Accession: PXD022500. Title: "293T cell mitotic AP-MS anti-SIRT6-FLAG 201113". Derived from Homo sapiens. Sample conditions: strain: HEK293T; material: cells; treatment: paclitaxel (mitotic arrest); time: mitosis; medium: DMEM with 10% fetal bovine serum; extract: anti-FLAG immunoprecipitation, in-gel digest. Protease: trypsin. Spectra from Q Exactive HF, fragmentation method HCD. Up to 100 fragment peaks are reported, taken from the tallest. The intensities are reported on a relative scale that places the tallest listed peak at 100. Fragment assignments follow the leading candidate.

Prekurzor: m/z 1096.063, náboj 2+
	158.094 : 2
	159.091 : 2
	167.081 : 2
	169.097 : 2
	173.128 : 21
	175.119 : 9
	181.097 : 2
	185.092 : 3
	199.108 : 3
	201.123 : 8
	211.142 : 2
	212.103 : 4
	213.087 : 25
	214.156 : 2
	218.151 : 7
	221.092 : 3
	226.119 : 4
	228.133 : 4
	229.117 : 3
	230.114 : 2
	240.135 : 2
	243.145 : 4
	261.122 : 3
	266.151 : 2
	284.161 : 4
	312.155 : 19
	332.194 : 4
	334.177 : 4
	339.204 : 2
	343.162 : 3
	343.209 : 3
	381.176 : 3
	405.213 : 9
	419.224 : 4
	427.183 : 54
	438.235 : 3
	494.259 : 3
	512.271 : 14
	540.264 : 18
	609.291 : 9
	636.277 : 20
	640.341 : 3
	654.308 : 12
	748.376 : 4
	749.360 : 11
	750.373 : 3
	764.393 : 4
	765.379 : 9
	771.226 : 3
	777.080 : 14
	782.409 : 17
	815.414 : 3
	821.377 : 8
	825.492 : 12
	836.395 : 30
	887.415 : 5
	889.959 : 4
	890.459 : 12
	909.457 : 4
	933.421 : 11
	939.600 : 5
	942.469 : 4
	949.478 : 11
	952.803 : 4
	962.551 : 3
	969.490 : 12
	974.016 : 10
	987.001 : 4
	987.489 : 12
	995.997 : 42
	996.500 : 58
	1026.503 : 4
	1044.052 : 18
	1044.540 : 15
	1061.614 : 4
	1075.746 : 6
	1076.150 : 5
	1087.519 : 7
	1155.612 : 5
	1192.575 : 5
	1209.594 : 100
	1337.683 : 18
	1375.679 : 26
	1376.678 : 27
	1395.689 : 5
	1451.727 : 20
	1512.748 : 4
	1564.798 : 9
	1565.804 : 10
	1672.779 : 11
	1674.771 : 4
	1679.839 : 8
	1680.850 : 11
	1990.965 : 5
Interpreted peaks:
1209.594 → y11
996.500 → y18++ isotope
427.183 → internal PDVD
995.997 → y18++
836.395 → y8
173.128 → a2
636.277 → y6
1451.727 → y13
312.155 → internal PDV
1337.683 → y12
540.264 → internal PDVDL
512.271 → b5
654.308 → internal PDVDLN
987.489 → b18++
749.360 → y7
949.478 → y9
1680.850 → y15 isotope
1565.804 → y14 isotope
609.291 → b6-H2O
1564.798 → y14
1679.839 → y15
201.123 → b2
218.151 → y2
1192.575 → y11-NH3
889.959 → y16++
419.224 → y4
332.194 → y3
987.001 → y18-H2O++
343.162 → internal DLN
494.259 → b5-H2O
Leading candidate: SIPDVDLNKPYLSLGC(+57.02)SNAK (confidence 99%)
Mods: carbamidomethylation on C16
Monoisotopic mass: 2190.0991 Da
Matched intensity: 57%
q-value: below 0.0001
Protein match: Mitogen-activated protein kinase kinase kinase 4 (MAP3K4, Q9Y6R4)
Protein positions: 178-197
Species: Homo sapiens
Residues whose order the peaks leave open: S1-I2, P3-D4, P10-Y11, G15-C16, A19-K20